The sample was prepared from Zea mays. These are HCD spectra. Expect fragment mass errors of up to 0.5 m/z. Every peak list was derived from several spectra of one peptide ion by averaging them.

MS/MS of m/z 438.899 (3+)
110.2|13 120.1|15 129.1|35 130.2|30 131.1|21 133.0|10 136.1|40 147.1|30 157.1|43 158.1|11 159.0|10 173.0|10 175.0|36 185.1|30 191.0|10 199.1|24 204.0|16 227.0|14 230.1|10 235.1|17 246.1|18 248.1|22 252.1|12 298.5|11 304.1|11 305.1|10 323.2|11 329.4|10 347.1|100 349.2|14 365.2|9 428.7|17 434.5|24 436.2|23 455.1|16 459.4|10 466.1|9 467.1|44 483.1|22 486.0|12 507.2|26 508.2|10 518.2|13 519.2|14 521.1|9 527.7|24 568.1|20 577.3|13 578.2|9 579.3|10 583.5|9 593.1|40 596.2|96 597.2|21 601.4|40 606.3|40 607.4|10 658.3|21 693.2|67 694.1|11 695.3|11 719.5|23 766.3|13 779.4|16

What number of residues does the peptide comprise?
It has 12 residues.

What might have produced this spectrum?
IC[+57.0215]ANHLVASTTK (firm)

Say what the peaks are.
147.1 y1 | 248.1 y2 | 349.2 y3 | 175.0 y3^2 | 436.2 y4 | 507.2 y5 | 606.3 y6 | 428.7 y8^2 | 486.0 y9^2 | 601.4 y11^2 | 596.2 b5 | 129.1 y1-H2O | 230.1 y2-H2O or b4^2 | 110.2 immonium H | 508.2 y5 isotope | 597.2 b5 isotope | 607.4 y6 isotope

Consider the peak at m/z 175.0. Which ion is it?
The ion observed at m/z 175.0 is y3^2. It represents the last 3 residues (TTK), charge 2+.

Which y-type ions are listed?
y1, y2, y3, y4, y5, y6, y8, y9 and y11.

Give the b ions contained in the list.
b5.